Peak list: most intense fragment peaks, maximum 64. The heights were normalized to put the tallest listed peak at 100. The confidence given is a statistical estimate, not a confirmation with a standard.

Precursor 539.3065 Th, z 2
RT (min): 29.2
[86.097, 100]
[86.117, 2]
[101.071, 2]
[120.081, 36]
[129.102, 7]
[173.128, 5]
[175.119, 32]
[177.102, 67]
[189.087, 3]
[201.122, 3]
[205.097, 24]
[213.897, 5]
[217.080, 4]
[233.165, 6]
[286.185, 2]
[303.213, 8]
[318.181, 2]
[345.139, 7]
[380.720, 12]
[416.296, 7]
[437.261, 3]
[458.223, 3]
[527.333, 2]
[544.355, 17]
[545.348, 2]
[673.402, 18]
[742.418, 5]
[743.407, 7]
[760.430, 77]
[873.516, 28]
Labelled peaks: 175.119: y_1, 303.213: y_2, 416.296: y_3, 544.355: y_4, 673.402: y_5, 873.516: y_7, 437.261: y_7(2+), 205.097: b_2, 286.185: y_2-NH3, 527.333: y_4-NH3, 177.102: a_2, 173.128: int VT-CO, 201.122: int VT, 458.223: int VTEQ, 86.097: immonium L/I, 101.071: immonium Q, 120.081: immonium F
ID: GFVTEQIKR
Assignment confidence: 99%
Calculated monoisotopic mass: 1076.5978 Da; Cleavages seen: 6 of 8; Protein: Trigger factor (tig, A0A1I7NGF0); Stretches of unproven order: G1-F2, V3-T4

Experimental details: Source species: Hyphomicrobium sp. MC8b. Conditions of this sample: strain: MC8b; material: cells; medium: mineral minimal medium; time: exponential phase; genome: PRJEB40967. The digest was prepared with trypsin. MS instrument: Q Exactive HF.